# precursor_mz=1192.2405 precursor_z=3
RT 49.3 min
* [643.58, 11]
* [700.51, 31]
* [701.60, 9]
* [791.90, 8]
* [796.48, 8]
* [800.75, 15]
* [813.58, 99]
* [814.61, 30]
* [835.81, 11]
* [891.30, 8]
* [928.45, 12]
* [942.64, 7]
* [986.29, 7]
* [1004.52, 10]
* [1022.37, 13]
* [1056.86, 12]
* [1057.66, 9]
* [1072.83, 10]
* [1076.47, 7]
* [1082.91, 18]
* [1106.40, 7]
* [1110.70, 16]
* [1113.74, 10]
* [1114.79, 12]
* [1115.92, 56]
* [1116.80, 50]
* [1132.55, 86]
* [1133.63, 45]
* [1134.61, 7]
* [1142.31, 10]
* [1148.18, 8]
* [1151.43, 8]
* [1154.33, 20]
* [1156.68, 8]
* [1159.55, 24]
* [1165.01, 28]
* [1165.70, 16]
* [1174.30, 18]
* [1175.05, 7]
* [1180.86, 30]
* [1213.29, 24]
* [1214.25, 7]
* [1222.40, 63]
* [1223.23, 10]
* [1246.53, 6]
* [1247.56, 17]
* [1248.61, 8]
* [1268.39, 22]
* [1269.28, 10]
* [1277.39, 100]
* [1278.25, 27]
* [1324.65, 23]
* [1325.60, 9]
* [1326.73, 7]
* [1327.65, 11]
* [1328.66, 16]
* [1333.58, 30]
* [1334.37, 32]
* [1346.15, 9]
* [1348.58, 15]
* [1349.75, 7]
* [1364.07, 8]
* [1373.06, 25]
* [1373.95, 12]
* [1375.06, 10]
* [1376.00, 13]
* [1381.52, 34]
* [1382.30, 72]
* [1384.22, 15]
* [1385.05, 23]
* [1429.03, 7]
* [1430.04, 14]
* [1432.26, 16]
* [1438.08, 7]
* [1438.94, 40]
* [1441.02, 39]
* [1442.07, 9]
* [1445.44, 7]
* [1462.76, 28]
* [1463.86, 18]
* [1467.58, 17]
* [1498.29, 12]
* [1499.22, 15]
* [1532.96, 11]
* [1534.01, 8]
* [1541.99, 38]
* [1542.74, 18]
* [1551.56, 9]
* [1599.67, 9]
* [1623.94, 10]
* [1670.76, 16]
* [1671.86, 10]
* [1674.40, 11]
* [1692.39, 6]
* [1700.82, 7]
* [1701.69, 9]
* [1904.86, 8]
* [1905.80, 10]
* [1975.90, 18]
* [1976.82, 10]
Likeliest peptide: DITYSDLTLHSVSTSANVAHNTDGFDIGPASNVR
Estimated probability: 0.99
Next best: none
Mods: none
Elemental formula: C152H236N44O56
Bonds covered: 22 of 33
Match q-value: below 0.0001
Order taken from the database: D1-T3, S13-A16, N17-V18, G24-F25, P29-V33
Explained peaks: y6 = 643.58, y7 = 700.51, y7 13C = 701.60, y8-NH3 = 796.48, y8 = 813.58, y8 13C = 814.61, y9 = 928.45, y18++ = 942.64, b9-H2O = 1004.52, b9 or y30-H2O+++ = 1022.37, y31+++ = 1082.91, y22++ = 1115.92, y11 = 1132.55, y11 13C = 1133.63, b10 = 1159.55, b22++ or y23++ = 1165.01, b23-H2O++ = 1213.29, b23++ = 1222.40, b11 = 1246.53, y12 = 1247.56, y12 13C = 1248.61, y25++ = 1277.39, b12-H2O = 1327.65, y26++ = 1333.58, y13 = 1348.58, y13 13C = 1349.75, b26++ = 1381.52, y27++ = 1384.22, b27++ = 1438.08, y28++ = 1441.02, y14 = 1462.76, y14 13C = 1463.86, y29++ = 1498.29, y30++ = 1541.99, y15 = 1599.67, y16 = 1670.76, y16 13C = 1671.86, b33++ = 1700.82, b18 = 1904.86, b18 13C = 1905.80, b19 = 1975.90, b19 13C = 1976.82

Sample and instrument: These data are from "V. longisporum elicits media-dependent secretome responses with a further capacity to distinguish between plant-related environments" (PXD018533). Sampled organism(s): Verticillium longisporum. Experimental condition: strain: Vl43; material: culture supernatant (exoproteome); medium: simulated xylem medium; time: 4 days in test medium after 4 days pre-culture. Peptides were generated by digestion with trypsin. Measured on LTQ Orbitrap Velos (CID). Fragment masses are of low resolution, good to about 0.5 m/z.